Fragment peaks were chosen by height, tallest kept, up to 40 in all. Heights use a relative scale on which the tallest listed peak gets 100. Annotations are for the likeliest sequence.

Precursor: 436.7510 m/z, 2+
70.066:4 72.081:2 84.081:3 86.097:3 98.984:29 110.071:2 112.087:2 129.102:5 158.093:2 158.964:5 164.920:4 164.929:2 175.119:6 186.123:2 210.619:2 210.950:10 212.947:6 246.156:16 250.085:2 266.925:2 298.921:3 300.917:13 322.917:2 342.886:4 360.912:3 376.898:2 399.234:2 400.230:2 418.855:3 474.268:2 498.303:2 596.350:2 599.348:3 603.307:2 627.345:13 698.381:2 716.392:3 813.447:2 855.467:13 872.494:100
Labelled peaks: 175.119 y1 | 246.156 y2 | 474.268 y4 | 603.307 y5 | 716.392 y6 | 399.234 b3 | 498.303 b4 | 627.345 b5 | 698.381 b6 | 158.093 y1-NH3 | 599.348 a5 | 872.494 precursor | 72.081 immonium V | 86.097 immonium L/I | 112.087 immonium R-NH3
Rank 1: RIEVEAR [very high]
Chemical formula: C36H65N13O12
Error: -0.1 ppm
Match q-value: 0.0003
Protein match: Uncharacterized protein (NVIE_0609, A0A060HMK1)
Location: 246-252
Species: Nitrososphaera viennensis
Precursor neutral mass: 871.487 Da
Order not shown by the fragments: none

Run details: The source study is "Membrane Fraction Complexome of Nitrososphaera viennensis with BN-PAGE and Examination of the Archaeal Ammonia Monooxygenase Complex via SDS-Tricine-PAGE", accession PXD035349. The sample originates from Nitrososphaera viennensis EN76. Conditions of this sample: strain: EN76; material: membrane fraction; medium: freshwater medium with ammonium chloride and pyruvate; setting: continuous bioreactor culture; extract: n-dodecyl-beta-D-maltoside solubilised membrane proteins, gel bands. Cleaved with trypsin. Mass spectrometer used: Q Exactive HF. The peak lists were processed by MaxQuant, which moves fragments of known charge to their 1+ m/z.